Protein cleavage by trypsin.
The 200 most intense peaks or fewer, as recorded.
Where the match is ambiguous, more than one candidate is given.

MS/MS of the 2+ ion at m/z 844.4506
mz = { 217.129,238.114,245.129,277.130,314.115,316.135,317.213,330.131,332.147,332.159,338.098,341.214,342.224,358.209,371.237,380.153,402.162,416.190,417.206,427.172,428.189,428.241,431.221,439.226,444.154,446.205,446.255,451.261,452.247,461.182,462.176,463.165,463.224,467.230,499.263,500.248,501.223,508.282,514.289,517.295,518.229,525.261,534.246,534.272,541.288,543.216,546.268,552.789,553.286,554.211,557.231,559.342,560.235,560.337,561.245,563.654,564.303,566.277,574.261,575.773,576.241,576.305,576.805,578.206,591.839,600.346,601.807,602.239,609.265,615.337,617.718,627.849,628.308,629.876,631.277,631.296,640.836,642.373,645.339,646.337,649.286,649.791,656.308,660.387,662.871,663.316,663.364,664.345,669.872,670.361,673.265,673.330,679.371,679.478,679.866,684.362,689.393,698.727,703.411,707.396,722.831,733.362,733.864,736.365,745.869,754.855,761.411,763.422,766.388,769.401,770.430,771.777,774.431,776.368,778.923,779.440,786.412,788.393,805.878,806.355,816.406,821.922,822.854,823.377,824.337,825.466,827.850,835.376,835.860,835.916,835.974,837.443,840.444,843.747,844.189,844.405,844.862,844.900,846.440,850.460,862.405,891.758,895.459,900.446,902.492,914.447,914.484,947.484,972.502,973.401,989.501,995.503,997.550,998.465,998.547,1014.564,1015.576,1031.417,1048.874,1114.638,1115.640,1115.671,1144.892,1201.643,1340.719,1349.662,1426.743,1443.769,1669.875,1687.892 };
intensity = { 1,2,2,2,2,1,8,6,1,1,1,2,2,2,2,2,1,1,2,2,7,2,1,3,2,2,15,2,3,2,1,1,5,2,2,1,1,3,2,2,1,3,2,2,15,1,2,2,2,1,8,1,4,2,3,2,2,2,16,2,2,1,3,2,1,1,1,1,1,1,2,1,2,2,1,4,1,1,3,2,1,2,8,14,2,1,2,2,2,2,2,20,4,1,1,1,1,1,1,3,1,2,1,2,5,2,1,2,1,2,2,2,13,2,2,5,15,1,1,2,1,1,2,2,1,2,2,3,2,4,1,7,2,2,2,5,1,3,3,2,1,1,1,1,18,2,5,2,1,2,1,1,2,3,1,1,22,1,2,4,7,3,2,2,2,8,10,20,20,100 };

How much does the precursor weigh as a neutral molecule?
With 1.00728 as the proton mass, (m/z − 1.00728) × 2 = 1686.887 Da.

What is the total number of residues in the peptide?
A total of 15 residues.

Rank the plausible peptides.
* MISNQVLQNTLEGLK	99%

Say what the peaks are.
b2 at 245.129; y3 at 317.213; b3 at 332.159; int. QVL at 341.214; b4-H2O at 428.189; y4-H2O at 428.241; b4 at 446.205; y4 at 446.255; y9^2+ at 508.282; a5 at 546.268; b5-NH3 at 557.231; y5 at 559.342; b5 at 574.261; y6-H2O at 642.373; b6-NH3 at 656.308; y6 at 660.387; y12-H2O^2+ at 669.872; y12-NH3^2+ at 670.361; b6 at 673.330; b7-NH3 at 769.401; y14-NH3^2+ at 770.430; y7 at 774.431; y14^2+ at 778.923; b7 at 786.412; y8 at 902.492; b8 at 914.484; y9-H2O at 997.550; y9-H2O 13C at 998.547; y9 at 1015.576; y10 at 1114.638; y13-NH3 at 1426.743; y13 at 1443.769; p at 1687.892

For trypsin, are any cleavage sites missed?
None.

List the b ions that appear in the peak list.
b2, b3, b4, b5, b6, b7 and b8.

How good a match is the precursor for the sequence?
-6.4 ppm, based on a calculated m/z of 844.4560.

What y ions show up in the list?
y3, y4, y5, y6, y7, y8, y9, y10, y13 and y14.